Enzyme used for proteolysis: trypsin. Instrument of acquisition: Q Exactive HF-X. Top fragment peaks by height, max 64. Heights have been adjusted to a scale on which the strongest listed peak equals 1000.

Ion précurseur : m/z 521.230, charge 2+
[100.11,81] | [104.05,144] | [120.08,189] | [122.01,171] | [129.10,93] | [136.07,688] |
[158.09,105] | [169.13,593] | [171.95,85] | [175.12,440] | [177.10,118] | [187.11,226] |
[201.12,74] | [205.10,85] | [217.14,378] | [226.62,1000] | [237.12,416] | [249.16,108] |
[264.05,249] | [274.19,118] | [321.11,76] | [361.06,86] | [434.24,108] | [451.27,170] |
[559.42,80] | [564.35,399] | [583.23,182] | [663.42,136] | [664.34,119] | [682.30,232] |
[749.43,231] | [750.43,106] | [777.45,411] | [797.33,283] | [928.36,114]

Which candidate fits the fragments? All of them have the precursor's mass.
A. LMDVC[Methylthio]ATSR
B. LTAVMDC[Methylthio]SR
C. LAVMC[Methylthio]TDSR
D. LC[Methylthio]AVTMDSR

A
b and y ions with a match: 6 for A, 2 for B, 2 for C and 2 for D.

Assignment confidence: 0.99
Assigned peaks: 175.12 [y1], 434.24 [y4], 583.23 [y5], 682.30 [y6], 797.33 [y7], 928.36 [y8], 158.09 [y1-17], 217.14 [a2], 104.05 [Imm-M]